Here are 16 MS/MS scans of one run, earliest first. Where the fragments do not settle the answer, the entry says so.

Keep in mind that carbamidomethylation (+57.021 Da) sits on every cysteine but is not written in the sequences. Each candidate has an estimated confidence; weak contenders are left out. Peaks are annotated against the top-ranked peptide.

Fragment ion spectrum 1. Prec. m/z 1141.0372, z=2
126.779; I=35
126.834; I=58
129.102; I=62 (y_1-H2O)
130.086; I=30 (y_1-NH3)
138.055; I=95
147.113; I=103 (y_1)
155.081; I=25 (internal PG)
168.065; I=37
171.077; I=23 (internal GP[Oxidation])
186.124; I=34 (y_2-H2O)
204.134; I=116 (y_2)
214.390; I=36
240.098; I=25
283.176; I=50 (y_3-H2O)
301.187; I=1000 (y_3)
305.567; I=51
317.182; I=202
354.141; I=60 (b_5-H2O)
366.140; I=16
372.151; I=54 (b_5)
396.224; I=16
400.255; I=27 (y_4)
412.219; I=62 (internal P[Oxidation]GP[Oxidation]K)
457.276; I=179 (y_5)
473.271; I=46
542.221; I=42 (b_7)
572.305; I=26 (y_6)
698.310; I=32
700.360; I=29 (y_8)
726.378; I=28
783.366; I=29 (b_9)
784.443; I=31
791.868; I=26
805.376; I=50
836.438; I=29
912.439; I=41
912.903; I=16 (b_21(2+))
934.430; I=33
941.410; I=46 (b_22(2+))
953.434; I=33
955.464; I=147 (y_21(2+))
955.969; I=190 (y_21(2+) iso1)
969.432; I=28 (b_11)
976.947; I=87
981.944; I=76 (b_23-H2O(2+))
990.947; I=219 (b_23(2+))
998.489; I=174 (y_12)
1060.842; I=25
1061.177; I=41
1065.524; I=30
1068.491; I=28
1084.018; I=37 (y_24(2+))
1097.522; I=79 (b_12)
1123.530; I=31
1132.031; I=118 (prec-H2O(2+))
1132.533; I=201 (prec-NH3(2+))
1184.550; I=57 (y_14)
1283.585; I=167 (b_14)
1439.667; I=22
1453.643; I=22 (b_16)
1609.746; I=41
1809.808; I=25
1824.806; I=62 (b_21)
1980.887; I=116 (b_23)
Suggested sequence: GGP[Oxidation]GSP[Oxidation]GP[Oxidation]KGEKGEP[Oxidation]GGAGADGVPGK
Confidence: 0.70
Could also be: other (prob. 0.30)

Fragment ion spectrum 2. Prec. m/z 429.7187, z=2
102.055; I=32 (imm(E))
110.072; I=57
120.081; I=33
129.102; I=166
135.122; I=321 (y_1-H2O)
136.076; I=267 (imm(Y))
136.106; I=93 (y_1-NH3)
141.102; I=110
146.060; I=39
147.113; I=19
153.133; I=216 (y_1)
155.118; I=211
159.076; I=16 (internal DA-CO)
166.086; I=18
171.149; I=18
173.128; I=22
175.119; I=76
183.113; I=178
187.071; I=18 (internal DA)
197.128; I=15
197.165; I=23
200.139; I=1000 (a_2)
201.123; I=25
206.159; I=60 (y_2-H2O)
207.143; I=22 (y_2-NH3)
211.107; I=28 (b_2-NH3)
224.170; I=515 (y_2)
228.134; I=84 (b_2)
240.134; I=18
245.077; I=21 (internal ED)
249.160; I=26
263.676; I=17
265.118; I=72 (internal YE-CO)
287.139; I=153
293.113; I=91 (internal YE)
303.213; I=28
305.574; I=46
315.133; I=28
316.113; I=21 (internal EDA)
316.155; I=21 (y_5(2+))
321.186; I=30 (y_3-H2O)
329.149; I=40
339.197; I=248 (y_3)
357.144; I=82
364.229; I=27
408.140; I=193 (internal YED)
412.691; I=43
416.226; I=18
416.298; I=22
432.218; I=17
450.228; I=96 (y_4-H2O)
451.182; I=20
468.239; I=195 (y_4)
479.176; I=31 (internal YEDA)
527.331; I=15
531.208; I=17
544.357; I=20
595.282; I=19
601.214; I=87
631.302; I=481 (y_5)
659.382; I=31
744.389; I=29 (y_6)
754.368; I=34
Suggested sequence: NIYEDAK[Label:13C(6)]
Confidence: 0.99
Could also be: none
Formula: C31[13C]6H57N9O14
Calculated mass: 857.4226 Da
Explained intensity: 70%

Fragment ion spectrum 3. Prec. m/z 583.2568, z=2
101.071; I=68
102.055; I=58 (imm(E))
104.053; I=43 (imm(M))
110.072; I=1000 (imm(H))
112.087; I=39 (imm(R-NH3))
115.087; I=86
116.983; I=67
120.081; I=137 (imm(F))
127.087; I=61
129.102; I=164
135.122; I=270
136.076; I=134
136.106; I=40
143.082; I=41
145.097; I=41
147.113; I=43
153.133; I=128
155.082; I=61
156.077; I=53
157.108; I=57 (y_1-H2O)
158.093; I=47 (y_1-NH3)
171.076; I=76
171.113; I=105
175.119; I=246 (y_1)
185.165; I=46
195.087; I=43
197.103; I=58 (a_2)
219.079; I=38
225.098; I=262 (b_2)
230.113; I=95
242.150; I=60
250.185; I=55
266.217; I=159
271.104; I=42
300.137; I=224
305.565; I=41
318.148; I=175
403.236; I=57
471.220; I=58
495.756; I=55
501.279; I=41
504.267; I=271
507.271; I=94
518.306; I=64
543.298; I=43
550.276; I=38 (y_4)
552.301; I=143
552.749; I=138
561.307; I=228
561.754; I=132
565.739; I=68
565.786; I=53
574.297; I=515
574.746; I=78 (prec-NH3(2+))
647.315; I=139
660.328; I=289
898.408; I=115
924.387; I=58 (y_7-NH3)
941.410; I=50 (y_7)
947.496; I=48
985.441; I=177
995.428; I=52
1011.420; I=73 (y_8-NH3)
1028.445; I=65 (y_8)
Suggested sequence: HSFEDR[Deamidated]MSR
Confidence: 0.55
Could also be: other (prob. 0.45)

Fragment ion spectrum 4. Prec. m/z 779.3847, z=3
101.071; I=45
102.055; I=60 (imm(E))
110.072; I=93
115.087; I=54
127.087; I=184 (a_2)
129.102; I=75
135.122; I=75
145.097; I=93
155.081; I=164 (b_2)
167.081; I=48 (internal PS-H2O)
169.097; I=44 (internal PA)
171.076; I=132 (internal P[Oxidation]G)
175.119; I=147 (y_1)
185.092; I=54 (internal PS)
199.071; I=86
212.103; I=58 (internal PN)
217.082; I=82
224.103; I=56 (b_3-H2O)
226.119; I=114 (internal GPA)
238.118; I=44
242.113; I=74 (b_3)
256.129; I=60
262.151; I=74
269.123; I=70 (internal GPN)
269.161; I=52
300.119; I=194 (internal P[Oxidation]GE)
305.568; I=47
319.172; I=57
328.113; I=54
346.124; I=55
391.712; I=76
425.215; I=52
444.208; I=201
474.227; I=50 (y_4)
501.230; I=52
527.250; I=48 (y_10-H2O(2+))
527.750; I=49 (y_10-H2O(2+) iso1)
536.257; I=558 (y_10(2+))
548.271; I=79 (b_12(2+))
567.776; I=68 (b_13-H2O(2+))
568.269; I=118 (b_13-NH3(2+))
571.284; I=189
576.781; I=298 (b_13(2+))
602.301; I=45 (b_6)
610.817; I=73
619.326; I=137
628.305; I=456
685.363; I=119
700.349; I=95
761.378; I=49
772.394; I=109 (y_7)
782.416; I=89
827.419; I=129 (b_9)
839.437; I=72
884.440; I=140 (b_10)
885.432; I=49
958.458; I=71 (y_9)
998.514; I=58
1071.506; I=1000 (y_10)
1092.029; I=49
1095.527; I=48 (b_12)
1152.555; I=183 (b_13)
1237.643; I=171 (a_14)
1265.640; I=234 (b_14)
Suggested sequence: GPSGFRGPAGPNGIP[Oxidation]GEKGP[Oxidation]P[Oxidation]GER
Confidence: 0.75
Could also be: other (prob. 0.25)

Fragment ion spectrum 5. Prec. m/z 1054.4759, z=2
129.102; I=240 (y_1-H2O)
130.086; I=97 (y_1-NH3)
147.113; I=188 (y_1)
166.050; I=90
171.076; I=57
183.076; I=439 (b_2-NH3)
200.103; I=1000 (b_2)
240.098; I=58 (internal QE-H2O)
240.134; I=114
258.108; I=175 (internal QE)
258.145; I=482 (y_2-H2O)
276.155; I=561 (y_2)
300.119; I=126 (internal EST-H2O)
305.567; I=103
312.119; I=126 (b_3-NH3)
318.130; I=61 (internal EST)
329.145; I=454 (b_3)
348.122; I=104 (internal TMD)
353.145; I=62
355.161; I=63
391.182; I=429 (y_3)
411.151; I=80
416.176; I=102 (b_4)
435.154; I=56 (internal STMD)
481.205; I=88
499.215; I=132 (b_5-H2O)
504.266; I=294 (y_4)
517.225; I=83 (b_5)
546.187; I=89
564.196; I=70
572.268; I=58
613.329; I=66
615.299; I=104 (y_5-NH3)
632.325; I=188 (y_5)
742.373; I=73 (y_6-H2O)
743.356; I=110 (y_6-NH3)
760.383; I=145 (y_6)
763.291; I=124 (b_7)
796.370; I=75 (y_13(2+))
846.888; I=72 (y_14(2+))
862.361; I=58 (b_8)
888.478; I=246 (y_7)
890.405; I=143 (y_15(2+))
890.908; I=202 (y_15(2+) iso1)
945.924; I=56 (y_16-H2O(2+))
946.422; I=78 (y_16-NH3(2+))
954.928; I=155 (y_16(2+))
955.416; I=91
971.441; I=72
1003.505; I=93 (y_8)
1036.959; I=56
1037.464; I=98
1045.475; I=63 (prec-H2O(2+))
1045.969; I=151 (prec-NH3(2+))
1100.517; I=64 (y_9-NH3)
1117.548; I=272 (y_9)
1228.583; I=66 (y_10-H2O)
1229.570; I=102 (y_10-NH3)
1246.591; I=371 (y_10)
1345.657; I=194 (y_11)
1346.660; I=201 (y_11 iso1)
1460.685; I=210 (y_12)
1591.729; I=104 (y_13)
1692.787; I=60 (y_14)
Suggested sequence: AQESTMDVENDKQQLDEK
Confidence: 0.99
Could also be: none
Formula: C84H138N24O37S
Calculated mass: 2106.9375 Da
Explained intensity: 88%
Peptide ends: one end was not made by the enzyme

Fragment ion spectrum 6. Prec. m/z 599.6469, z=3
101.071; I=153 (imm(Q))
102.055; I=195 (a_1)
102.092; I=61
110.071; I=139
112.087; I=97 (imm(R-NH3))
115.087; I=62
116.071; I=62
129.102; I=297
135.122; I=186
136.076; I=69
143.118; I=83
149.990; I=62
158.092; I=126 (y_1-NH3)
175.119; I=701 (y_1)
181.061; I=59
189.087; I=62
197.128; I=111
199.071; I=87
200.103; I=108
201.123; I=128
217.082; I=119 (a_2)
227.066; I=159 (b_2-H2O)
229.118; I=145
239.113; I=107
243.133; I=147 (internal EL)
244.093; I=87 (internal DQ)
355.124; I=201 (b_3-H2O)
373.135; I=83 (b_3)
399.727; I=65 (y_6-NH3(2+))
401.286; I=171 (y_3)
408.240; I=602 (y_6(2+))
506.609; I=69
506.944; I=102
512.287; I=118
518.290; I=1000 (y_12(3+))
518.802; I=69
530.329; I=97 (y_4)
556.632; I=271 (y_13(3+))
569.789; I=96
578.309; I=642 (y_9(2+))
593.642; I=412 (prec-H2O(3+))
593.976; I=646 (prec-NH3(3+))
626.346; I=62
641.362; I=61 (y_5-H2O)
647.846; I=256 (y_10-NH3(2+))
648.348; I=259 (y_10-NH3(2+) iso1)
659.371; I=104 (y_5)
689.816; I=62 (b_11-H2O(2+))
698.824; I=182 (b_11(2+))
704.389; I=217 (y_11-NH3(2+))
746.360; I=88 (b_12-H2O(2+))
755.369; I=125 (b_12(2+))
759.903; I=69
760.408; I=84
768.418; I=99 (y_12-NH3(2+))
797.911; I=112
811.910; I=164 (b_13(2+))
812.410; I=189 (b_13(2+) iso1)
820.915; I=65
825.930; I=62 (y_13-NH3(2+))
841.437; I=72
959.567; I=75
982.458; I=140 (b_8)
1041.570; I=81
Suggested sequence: EDQIRPQDREELLR
Confidence: 0.99
Could also be: none
Formula: C74H125N25O27
Calculated mass: 1795.9177 Da
Explained intensity: 73%
Peptide ends: one end was not made by the enzyme

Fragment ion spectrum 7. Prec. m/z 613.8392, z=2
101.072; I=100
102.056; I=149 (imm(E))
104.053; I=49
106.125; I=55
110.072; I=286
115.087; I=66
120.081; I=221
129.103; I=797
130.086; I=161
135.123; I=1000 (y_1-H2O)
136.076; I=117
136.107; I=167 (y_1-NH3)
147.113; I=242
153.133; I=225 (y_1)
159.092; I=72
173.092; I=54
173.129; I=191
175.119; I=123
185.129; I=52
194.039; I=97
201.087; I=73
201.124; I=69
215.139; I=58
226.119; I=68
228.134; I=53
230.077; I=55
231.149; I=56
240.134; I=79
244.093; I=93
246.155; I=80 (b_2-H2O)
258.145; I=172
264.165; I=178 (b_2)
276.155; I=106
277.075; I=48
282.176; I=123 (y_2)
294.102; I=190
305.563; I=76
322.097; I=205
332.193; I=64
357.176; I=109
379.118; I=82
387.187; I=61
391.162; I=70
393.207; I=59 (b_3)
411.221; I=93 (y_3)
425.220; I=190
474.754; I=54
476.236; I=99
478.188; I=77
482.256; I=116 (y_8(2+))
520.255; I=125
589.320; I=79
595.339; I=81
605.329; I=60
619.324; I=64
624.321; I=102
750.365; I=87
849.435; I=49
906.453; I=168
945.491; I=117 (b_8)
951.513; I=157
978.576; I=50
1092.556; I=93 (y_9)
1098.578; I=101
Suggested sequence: K[Label:13C(6)]EETK[Label:13C(6)]STEEK[Label:13C(6)]
Confidence: 0.90
Could also be: none
Formula: C31[13C]18H85N13O22
Calculated mass: 1225.6536 Da
Explained intensity: 29%

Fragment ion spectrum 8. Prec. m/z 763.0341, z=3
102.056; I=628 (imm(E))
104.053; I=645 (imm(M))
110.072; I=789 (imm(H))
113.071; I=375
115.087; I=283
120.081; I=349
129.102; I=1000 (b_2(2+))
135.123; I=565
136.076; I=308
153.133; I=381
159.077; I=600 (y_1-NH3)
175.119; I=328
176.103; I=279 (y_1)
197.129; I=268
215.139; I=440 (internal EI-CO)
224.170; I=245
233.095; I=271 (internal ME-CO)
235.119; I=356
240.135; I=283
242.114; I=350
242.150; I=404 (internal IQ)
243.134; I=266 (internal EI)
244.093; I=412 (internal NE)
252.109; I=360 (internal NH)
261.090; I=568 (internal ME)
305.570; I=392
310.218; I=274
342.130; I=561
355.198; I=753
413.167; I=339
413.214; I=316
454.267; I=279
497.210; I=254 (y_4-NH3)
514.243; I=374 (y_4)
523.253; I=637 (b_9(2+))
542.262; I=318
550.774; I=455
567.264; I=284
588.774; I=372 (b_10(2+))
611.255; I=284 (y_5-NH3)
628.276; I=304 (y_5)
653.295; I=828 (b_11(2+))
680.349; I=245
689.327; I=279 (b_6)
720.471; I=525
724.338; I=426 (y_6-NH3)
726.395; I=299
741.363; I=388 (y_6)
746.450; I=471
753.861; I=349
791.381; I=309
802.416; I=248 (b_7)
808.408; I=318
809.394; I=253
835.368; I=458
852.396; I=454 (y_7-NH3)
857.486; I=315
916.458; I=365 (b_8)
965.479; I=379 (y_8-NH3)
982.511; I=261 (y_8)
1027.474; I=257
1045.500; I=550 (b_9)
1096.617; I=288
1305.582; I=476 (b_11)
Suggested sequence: KKMEGDLNEMEIQLNHSNR[Deamidated]
Confidence: 0.95
Could also be: none
Formula: C93H155N29O34S2
Calculated mass: 2286.0733 Da
Explained intensity: 53%

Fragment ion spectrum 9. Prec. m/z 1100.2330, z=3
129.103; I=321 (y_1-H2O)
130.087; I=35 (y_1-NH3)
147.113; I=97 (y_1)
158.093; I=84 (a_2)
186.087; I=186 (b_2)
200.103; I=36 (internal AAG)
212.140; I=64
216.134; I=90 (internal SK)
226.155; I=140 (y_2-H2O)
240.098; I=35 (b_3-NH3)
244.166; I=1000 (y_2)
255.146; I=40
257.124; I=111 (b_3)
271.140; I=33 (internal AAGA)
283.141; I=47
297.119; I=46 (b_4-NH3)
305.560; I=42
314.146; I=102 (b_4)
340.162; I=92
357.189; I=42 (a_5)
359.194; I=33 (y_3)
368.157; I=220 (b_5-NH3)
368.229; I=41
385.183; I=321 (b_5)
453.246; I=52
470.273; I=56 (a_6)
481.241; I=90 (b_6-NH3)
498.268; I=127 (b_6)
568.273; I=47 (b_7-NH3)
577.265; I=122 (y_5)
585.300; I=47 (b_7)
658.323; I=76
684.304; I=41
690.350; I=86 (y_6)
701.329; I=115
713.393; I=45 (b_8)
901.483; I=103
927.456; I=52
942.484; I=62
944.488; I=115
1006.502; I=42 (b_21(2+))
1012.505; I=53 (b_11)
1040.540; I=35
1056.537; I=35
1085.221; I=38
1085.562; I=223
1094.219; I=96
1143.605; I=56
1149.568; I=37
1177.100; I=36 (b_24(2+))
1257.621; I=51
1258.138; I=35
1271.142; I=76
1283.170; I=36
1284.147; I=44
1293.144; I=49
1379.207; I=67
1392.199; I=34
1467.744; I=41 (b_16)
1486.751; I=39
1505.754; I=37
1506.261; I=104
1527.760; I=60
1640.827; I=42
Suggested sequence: NAAGAISKPSDSTGPITAKDEVELPRISMDPK with an M+3 precursor
Confidence: 0.99
Could also be: none
Formula: C140H235N39O50S
Calculated mass: 3294.6766 Da
Explained intensity: 64%

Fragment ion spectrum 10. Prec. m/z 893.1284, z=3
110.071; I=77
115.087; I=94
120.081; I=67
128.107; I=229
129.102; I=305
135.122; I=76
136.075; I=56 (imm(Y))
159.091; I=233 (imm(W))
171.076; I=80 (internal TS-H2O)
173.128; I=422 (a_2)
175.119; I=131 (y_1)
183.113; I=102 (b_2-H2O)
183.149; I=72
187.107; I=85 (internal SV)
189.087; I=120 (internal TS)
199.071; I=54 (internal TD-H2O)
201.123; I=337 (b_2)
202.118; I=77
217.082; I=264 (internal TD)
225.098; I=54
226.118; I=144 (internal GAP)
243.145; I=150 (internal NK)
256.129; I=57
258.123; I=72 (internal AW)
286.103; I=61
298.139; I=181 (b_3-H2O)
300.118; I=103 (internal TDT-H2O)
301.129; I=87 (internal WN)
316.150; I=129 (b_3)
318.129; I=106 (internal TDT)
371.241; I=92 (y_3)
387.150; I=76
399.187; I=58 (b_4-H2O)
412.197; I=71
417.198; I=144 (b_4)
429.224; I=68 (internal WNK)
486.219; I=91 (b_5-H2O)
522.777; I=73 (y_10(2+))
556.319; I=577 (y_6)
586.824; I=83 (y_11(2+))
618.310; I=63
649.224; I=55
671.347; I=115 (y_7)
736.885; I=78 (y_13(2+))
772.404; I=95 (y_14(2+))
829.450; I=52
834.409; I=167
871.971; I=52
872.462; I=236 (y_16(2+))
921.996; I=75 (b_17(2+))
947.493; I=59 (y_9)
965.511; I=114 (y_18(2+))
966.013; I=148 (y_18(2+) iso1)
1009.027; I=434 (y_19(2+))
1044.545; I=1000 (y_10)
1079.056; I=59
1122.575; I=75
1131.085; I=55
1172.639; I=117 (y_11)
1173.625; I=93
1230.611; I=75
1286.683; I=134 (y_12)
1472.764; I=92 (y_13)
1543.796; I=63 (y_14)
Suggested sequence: VTDTSRSSVSLAWNKPIYDGGAPVR with an M+1 precursor
Confidence: 0.99
Could also be: none
Formula: C117H186N34O38
Calculated mass: 2675.3667 Da
Explained intensity: 77%

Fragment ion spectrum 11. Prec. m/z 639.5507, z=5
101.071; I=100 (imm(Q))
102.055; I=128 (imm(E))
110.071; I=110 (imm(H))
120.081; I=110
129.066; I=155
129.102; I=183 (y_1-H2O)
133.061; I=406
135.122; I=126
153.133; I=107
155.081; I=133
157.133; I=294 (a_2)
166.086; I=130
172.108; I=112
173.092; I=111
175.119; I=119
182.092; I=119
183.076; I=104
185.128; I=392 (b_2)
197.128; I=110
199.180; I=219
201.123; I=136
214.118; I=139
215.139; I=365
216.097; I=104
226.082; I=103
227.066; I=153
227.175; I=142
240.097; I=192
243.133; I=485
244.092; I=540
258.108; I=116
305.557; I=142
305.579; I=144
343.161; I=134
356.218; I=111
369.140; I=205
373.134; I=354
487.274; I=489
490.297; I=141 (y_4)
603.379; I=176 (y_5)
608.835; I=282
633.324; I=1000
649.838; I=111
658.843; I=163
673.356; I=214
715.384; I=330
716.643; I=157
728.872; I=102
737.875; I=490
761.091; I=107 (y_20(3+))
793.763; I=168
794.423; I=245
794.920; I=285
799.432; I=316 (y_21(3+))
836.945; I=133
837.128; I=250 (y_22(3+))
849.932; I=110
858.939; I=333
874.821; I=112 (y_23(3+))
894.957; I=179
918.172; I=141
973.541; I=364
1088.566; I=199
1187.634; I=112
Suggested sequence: IAEQELLDASERVQLLHTQNTSLINTKK with an M+1 precursor
Confidence: 0.75
Could also be: other (prob. 0.25)

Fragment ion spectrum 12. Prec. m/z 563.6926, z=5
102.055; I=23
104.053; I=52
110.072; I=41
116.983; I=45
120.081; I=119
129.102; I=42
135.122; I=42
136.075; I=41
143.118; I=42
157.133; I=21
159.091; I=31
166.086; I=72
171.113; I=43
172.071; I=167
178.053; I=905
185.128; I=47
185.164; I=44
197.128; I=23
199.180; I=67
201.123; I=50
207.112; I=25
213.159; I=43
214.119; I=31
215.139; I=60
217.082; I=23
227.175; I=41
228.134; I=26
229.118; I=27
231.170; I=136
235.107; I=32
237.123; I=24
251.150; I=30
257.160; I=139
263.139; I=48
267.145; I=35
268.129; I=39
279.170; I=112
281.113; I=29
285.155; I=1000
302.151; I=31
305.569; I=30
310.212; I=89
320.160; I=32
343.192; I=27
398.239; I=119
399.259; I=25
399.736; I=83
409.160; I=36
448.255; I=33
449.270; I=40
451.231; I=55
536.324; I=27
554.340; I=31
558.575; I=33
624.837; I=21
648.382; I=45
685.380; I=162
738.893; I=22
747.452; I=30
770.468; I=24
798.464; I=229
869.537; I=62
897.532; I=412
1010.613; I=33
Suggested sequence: unknown

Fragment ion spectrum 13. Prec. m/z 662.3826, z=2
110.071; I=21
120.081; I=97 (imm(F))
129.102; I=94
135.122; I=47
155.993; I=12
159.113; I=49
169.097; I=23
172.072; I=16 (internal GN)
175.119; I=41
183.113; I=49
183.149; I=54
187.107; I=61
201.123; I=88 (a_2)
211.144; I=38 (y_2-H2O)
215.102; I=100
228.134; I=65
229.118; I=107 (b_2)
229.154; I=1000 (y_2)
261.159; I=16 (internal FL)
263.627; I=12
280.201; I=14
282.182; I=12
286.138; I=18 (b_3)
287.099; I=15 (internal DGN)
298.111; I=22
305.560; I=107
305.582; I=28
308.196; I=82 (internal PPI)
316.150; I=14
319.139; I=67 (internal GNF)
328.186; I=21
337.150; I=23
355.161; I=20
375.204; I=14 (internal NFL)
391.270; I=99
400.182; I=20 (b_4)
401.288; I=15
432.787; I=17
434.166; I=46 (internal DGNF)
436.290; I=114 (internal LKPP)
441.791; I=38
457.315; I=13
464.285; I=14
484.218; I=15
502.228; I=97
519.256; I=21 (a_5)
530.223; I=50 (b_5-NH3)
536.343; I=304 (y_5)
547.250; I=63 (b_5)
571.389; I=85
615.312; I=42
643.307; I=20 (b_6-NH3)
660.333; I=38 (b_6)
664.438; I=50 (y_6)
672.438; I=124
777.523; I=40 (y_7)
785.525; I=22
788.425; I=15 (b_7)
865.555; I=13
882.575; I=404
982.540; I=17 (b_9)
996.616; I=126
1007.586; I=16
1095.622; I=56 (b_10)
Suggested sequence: LDGNFLKPPIPL
Confidence: 0.90
Could also be: none
Formula: C64H102N14O16
Calculated mass: 1322.7598 Da
Explained intensity: 54%
Peptide ends: one end was not made by the enzyme

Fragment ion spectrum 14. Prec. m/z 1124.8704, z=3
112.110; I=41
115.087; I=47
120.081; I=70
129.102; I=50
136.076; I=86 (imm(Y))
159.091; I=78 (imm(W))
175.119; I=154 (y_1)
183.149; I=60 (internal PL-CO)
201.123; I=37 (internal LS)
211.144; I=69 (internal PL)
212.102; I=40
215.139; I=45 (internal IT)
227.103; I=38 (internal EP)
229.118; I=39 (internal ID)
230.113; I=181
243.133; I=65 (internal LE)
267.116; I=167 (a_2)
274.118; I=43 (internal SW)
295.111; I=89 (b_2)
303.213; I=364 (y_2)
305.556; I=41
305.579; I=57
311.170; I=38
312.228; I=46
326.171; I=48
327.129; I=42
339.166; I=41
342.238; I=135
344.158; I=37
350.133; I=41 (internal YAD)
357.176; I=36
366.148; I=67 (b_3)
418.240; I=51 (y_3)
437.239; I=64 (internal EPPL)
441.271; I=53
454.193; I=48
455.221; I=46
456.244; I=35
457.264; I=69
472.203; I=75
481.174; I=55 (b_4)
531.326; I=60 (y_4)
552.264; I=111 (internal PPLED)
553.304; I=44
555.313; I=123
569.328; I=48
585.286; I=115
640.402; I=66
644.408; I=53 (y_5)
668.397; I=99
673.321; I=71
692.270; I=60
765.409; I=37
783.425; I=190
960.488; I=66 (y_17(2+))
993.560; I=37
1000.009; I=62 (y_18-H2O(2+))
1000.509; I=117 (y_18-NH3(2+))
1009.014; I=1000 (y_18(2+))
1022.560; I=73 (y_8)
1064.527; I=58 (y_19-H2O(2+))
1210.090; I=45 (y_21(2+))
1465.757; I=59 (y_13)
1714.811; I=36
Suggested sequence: MYADRAMLSWEPPLEDGGSEITNYIIDKR with an M+2 precursor
Confidence: 0.90
Could also be: none
Formula: C148H228N38O48S2
Calculated mass: 3369.6010 Da
Explained intensity: 60%

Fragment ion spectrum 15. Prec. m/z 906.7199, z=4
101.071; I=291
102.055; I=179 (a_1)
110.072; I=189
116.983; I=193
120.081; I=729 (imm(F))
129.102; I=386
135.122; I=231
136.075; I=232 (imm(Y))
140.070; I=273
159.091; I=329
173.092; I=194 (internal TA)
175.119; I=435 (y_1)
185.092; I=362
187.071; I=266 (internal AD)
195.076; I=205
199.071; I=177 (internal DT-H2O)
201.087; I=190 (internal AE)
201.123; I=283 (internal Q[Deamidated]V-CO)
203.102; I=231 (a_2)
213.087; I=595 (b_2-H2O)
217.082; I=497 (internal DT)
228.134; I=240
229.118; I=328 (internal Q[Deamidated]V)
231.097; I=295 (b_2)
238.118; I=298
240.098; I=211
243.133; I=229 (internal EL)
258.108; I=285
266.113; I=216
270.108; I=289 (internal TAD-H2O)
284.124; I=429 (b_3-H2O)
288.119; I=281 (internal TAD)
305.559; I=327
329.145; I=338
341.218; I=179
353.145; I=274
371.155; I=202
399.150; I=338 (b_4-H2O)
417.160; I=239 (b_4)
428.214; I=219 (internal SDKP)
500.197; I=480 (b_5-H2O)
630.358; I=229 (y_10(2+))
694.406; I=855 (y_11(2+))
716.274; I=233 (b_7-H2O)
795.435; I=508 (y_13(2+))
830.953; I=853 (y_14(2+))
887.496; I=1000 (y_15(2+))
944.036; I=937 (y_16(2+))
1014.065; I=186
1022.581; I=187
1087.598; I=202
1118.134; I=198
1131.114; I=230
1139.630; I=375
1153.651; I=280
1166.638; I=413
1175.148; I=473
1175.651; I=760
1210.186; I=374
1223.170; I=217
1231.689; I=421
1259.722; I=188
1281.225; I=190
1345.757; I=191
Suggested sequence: ETADTDTAEQ[Deamidated]VIASFRILASDKPYILAEELRR with an M+1 precursor
Confidence: 0.55
Could also be: ETADTDTAEQVIASFRILASDKPYILAEELRR with an M+2 precursor (prob. 0.35)
Either deamidation, or the instrument picked a heavier isotope.

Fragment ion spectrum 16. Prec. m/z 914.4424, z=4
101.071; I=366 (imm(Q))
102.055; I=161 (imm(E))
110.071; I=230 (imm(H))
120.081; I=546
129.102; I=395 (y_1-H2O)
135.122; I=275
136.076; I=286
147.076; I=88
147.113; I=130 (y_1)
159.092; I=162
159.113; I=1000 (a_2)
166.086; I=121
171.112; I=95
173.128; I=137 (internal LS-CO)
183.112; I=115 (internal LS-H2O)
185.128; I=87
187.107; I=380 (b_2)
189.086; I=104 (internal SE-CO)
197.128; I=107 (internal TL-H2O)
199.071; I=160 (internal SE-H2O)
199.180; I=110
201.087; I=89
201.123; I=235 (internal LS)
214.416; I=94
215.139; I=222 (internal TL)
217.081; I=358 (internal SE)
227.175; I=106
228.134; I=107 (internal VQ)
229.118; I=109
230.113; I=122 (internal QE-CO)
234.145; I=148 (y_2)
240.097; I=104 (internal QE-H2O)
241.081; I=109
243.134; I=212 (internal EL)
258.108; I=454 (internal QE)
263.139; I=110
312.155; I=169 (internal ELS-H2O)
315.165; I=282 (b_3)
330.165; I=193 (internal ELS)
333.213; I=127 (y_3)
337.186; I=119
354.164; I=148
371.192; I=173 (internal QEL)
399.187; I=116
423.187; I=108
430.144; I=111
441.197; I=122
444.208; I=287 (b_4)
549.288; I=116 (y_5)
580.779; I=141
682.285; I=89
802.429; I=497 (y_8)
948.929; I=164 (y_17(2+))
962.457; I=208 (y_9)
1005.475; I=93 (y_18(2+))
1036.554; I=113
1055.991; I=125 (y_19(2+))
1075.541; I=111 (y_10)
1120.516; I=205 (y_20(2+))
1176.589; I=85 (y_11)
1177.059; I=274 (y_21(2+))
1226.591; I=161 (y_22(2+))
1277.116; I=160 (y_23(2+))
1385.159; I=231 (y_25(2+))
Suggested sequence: SVQELSELSETVLETLHDAMHETLCPGVTDVSK
Confidence: 0.99
Could also be: none
Formula: C154H252N40O58S2
Calculated mass: 3653.7441 Da
Explained intensity: 72%
Peptide ends: one end was not made by the enzyme

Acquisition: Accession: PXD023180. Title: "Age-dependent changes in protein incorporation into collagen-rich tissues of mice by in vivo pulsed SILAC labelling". Species of origin: Mus musculus. Proteins were subjected to digestion with trypsin. Fragmentation by HCD.